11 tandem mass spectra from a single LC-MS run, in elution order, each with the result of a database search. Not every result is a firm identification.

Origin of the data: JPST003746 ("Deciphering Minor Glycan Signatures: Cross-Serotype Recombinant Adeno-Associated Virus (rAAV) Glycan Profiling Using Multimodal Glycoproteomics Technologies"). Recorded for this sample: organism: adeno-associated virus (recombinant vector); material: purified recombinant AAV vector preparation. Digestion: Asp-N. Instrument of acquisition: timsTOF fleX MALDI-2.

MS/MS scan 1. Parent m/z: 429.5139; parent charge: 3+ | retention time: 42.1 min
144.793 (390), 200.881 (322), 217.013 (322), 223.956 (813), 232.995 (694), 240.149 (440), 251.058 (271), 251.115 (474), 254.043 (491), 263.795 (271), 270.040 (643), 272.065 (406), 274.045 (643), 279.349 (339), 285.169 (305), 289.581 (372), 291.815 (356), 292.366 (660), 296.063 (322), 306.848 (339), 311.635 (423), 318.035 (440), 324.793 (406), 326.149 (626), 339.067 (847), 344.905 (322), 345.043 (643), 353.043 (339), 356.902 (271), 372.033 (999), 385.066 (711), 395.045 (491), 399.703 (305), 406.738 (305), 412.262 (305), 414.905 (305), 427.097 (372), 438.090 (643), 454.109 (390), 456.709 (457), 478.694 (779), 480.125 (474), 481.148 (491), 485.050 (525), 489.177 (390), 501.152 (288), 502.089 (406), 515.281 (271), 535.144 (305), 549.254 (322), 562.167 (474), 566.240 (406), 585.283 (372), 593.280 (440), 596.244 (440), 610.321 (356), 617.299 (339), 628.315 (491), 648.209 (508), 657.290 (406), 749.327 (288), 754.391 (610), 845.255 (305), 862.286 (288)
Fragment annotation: no assignments
Ranking: no peptide assigned

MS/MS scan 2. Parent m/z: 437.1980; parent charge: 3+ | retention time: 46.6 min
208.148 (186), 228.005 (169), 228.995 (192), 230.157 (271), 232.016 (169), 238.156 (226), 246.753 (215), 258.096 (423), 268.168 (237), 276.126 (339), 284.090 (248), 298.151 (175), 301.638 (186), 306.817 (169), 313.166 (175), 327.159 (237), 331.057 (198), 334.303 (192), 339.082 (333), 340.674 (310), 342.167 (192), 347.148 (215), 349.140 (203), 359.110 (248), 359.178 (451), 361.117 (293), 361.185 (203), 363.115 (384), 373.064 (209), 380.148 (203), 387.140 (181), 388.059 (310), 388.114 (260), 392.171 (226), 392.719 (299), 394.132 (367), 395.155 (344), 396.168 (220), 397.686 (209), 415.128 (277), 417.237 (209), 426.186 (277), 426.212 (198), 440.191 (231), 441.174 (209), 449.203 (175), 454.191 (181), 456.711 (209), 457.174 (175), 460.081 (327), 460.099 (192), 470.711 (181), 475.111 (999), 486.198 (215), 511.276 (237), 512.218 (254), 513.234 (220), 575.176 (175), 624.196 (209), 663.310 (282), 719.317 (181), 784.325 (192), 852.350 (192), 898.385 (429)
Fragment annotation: no assignments
Ranking: not identified

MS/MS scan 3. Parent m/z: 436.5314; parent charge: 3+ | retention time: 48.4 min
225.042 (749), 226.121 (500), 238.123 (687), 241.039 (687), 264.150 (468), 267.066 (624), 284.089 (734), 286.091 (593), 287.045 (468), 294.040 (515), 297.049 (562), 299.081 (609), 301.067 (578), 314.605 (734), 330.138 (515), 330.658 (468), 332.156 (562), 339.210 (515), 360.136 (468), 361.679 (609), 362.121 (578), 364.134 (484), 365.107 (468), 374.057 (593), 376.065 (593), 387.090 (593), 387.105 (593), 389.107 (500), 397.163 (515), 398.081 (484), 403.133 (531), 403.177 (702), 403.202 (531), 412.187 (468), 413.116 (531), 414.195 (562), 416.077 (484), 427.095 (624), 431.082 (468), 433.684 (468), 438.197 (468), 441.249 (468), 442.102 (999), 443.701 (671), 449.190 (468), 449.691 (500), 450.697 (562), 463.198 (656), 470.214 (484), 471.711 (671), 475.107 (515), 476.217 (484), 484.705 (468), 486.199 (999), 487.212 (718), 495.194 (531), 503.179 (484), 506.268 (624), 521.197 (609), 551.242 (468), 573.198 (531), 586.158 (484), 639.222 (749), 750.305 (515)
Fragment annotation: no assignments
Ranking: no reliable match

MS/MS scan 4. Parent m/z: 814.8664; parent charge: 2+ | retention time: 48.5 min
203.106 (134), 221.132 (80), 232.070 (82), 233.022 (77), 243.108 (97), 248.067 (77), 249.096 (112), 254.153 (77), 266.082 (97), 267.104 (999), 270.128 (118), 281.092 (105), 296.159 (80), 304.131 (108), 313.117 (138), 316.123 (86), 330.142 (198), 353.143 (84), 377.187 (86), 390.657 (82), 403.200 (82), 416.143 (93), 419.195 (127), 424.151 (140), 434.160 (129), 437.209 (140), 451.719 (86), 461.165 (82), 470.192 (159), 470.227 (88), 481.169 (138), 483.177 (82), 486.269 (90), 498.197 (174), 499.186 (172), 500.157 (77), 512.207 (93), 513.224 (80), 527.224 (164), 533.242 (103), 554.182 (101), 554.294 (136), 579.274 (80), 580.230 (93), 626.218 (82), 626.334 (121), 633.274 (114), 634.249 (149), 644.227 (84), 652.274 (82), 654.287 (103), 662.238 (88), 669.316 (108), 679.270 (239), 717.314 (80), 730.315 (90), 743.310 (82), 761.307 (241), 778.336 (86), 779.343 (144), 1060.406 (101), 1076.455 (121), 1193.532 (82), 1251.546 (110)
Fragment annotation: no assignments
Ranking: unknown

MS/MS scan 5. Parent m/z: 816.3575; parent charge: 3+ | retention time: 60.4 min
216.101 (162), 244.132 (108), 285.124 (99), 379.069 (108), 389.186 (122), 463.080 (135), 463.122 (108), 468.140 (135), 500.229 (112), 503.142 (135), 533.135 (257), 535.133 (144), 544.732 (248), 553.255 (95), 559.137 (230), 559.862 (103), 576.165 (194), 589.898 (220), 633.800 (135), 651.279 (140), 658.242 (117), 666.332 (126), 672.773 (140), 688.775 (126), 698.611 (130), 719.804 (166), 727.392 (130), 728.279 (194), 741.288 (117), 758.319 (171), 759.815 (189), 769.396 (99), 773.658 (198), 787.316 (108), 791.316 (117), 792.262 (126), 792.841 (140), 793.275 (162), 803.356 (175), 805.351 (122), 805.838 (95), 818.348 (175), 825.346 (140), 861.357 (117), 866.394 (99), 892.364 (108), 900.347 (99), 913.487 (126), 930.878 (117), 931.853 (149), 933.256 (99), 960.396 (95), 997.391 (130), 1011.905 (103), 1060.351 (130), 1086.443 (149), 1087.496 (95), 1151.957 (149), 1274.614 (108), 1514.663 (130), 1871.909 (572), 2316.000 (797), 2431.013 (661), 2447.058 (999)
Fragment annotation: no assignments
Ranking: no reliable match

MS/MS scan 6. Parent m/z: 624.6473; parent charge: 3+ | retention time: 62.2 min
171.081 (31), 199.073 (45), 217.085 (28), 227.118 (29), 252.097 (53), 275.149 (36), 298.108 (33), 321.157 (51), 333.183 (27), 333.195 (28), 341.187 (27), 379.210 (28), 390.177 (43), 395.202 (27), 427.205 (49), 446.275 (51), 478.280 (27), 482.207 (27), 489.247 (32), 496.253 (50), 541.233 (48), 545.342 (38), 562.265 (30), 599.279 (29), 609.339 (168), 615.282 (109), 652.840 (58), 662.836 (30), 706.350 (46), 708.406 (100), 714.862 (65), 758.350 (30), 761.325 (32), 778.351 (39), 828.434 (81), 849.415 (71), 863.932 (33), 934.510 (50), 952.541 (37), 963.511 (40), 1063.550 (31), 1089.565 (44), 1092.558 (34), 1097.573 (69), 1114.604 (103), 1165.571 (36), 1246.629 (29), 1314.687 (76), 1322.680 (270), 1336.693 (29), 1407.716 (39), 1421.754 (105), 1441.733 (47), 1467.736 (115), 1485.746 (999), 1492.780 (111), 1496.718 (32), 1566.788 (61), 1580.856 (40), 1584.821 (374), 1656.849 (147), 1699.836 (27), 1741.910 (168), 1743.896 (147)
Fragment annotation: no assignments
Ranking: unknown

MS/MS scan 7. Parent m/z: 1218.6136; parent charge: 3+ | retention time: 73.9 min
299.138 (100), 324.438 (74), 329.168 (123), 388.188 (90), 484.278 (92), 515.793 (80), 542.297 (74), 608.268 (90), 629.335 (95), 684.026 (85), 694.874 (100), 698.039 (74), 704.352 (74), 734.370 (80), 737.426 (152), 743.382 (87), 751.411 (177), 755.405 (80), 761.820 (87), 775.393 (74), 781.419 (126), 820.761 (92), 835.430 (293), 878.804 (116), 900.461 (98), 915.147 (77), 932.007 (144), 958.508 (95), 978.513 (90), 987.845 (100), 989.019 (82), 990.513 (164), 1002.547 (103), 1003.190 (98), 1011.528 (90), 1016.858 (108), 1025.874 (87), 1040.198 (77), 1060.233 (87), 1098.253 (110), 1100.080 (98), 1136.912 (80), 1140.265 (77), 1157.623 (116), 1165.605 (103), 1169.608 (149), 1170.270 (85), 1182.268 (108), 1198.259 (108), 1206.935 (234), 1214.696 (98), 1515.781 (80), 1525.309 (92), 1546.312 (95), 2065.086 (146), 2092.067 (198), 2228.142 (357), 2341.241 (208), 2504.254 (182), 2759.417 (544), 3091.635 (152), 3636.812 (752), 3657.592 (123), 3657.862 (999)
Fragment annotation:
m/z 515.793: b9^2+
m/z 694.874: b12^2+ +TWA
m/z 751.411: b13^2+ +L
m/z 932.007: b16^2+ +PTY
m/z 989.019: b17^2+ +N
m/z 2228.142: b19 +NH
m/z 2341.241: b20 +L
m/z 2504.254: b21 +Y
m/z 755.405: b7-H2O
m/z 1515.781: b26-NH3^2+
Ranking:
#1 DRVITTSTRTWALPTYNNHLYKQISSASTGASN	90%
Theoretical neutral mass: 3652.8234 Da | Cleavages seen: 8 of 32 | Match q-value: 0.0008

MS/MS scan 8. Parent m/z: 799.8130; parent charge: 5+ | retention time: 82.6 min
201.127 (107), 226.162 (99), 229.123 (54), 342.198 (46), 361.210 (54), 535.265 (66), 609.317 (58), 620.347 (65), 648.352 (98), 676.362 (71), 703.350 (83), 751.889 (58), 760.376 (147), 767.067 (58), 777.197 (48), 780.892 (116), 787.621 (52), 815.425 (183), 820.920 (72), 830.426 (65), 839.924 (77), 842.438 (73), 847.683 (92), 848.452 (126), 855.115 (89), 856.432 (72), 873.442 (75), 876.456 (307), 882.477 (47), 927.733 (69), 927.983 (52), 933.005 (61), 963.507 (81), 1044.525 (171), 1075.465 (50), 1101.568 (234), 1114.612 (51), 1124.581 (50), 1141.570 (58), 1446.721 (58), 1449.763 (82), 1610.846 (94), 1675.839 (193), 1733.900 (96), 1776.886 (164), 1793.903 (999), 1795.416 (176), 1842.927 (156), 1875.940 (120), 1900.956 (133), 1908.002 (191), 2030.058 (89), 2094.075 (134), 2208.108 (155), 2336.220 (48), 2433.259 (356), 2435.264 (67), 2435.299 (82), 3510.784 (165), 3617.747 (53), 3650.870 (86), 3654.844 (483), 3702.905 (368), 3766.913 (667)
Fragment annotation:
m/z 820.920: y13^2+
m/z 1908.002: y16 +LPG
m/z 2094.075: y17 +W
m/z 2208.108: y18 +N
m/z 2336.220: y19 +K
m/z 2433.259: y20 +P
m/z 3766.913: y33
m/z 229.123: b2 +DL
m/z 342.198: b3 +L
m/z 876.456: b8
m/z 1101.568: b11 +PAG
m/z 830.426: b16^2+
m/z 1044.525: b19^2+ +KNW
m/z 1776.886: y15-H2O
m/z 3702.905: y33-CH4SO
m/z 2435.264: b23-NH3
m/z 201.127: a2
Ranking:
#1 DLLFSRGSPAGM[+15.9949]SVQPKNWLPGPC[+45.9877]YRQQRVSKTKT	90%

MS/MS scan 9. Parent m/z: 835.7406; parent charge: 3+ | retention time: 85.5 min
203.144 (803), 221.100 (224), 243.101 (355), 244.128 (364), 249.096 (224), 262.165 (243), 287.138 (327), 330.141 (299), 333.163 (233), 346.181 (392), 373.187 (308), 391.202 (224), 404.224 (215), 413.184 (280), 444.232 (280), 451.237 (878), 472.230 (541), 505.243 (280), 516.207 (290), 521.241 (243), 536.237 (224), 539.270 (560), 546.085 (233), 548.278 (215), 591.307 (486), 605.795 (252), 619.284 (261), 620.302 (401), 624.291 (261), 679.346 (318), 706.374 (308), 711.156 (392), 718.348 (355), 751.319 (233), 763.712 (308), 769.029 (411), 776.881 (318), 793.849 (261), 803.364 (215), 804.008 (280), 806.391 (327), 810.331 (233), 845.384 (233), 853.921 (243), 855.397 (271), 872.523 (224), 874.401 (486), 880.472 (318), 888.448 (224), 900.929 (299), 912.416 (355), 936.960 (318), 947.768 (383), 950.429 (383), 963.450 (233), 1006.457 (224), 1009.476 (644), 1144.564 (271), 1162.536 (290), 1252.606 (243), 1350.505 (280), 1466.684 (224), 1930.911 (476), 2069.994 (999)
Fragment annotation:
m/z 1252.606: y13
m/z 244.128: b2 +DK
m/z 391.202: b3 +F
m/z 1009.476: b9
m/z 505.243: b9^2+
m/z 936.960: b17^2+
m/z 373.187: b3-H2O
m/z 521.241: b4-NH3
m/z 2069.994: b20-H2O
Ranking:
#1 DKFFPMSGVMIFGKESAGASNTAL	60%

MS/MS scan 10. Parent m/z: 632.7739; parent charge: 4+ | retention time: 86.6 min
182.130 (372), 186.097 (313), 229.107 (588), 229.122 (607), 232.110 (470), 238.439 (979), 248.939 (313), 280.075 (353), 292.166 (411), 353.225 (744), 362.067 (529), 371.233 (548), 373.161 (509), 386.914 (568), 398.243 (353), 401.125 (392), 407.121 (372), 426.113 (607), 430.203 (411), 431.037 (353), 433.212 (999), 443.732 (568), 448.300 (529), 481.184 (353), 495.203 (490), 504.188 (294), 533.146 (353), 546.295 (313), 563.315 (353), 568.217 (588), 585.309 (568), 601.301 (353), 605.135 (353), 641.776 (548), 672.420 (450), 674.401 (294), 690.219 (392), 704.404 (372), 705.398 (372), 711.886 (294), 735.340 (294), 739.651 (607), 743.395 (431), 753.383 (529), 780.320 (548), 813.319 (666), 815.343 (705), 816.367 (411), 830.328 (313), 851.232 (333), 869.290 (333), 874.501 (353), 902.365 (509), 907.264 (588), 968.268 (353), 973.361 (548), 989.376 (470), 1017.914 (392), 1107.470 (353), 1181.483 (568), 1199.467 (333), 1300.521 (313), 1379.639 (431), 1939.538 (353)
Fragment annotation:
m/z 815.343: y6
m/z 902.365: y7 +S
m/z 989.376: y8 +S
m/z 495.203: y8^2+
m/z 229.122: b2 +DL
m/z 704.404: b6
m/z 1300.521: y11-H2O
Ranking:
#1 DLAKYIC[+45.9877]DNQDTISSKLKEC[+45.9877]C[+45.9877]	90%

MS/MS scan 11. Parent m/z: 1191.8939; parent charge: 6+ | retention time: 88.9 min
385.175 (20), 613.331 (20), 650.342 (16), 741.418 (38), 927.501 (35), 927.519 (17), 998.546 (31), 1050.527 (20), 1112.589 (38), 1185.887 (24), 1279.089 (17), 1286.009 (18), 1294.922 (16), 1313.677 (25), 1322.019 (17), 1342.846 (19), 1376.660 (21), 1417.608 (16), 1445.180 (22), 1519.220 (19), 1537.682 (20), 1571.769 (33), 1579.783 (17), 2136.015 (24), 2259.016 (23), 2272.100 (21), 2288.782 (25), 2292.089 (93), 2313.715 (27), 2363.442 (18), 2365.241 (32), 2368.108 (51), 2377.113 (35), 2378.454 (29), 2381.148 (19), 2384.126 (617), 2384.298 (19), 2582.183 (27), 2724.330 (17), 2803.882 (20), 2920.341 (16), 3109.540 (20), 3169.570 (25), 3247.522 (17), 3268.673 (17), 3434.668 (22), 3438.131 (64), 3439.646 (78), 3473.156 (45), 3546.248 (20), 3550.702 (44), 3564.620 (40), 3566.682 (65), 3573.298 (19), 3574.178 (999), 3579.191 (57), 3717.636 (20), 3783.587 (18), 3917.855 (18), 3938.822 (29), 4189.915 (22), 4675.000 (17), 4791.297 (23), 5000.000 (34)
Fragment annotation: no assignments
Ranking: unidentified